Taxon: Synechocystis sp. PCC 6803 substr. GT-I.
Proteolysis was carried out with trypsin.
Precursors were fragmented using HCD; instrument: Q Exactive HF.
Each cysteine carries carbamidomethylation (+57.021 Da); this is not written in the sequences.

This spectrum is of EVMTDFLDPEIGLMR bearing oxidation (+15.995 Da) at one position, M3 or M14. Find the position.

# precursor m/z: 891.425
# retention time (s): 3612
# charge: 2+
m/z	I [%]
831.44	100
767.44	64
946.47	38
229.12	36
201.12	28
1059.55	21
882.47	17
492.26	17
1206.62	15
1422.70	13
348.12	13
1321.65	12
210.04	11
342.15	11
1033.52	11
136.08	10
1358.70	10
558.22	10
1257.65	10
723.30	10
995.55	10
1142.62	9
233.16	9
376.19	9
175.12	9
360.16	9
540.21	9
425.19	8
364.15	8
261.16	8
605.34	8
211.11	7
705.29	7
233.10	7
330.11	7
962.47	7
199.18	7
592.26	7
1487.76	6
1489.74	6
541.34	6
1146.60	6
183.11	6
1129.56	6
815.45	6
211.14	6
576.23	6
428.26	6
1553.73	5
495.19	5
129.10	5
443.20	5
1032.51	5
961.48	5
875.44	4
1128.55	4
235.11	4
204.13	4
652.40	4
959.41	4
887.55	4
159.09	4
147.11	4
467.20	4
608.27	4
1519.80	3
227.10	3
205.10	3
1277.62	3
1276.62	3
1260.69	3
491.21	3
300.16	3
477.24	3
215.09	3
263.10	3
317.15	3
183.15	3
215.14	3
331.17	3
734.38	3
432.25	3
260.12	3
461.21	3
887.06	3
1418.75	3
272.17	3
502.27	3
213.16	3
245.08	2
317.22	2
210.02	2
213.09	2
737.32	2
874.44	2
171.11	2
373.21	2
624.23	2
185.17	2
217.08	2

The fragment evidence, y_7 at 831.44, y_8 at 946.47 and y_9 at 1059.55, agrees with M14 but not with M3. Result: site M14, EVMTDFLDPEIGLM[Oxidation]R.

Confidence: 99%
Fragment assignments: 171.11 (int(IG)) | 175.12 (y_1) | 201.12 (a_2) | 205.10 (int(MT-CO)) | 211.11 (b_2-H2O) | 213.09 (int(DP)) | 215.09 (int(MT-H2O)) | 217.08 (int(TD)) | 227.10 (int(PE)) | 229.12 (b_2) | 233.10 (int(MT)) | 233.16 (int(FL-CO)) | 235.11 (int(DF-CO)) | 261.16 (int(FL)) | 263.10 (int(DF)) | 300.16 (int(EIG)) | 330.11 (int(MTD-H2O)) | 342.15 (b_3-H2O) | 348.12 (int(MTD)) | 360.16 (b_3) | 364.15 (int(TDF)) | 376.19 (int(DFL)) | 428.26 (y_4-CH4SO) | 443.20 (b_4-H2O) | 461.21 (b_4) | 477.24 (int(TDFL)) | 491.21 (int(DFLD)) | 492.26 (y_4) | 495.19 (int(MTDF)) | 541.34 (y_5-CH4SO) | 558.22 (b_5-H2O) | 576.23 (b_5) | 605.34 (y_5) | 705.29 (b_6-H2O) | 723.30 (b_6) | 734.38 (y_6) | 767.44 (y_7-CH4SO) | 831.44 (y_7) | 882.47 (y_8-CH4SO) | 946.47 (y_8) | 995.55 (y_9-CH4SO) | 1059.55 (y_9) | 1142.62 (y_10-CH4SO) | 1206.62 (y_10) | 1257.65 (y_11-CH4SO) | 1321.65 (y_11) | 1358.70 (y_12-CH4SO) | 1422.70 (y_12) | 1489.74 (y_13-CH4SO) | 1553.73 (y_13)